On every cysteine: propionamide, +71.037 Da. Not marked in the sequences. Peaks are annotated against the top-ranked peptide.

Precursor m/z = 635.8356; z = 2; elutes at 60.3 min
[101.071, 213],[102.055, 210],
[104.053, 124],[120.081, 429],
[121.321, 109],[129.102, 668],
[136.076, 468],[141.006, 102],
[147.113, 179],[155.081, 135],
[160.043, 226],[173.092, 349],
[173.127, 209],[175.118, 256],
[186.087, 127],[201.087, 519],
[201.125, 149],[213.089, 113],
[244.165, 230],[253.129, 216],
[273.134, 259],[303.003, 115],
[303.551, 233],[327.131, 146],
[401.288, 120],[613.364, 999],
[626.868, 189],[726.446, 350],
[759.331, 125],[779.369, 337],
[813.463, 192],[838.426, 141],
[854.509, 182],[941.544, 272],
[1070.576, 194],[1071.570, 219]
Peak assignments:
101.071	Q immonium
102.055	E immonium
173.092	a2
175.118	y1
201.087	b2
401.288	y3
613.364	y5
726.446	y6
854.509	y7
941.544	y8
1070.576	y9
1071.570	y9 iso1
Top hit: AEESQLPDILR (confident)
PTMs: none | Chemical formula: C54H91N15O20 | Mass error: +0.1 ppm | Intensity explained: 43% | Cleavages seen: 7 of 10 | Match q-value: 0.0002 | From protein: Prolyl 3-hydroxylase OGFOD1 (OGFOD1, Q3MI03) | Residues: 332-342 | Species: Bos taurus | Neutral mass: 1269.657 Da

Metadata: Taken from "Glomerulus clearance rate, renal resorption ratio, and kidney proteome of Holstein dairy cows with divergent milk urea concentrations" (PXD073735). Sample source (organism): Bos taurus. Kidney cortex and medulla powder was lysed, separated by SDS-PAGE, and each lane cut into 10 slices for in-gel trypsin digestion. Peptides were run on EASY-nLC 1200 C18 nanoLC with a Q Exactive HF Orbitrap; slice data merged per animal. Conditions of this sample: strain: German Holstein; material: kidney cortex and medulla; medium: total mixed ration, 15% crude protein. Digest: trypsin. Run on Q Exactive HF.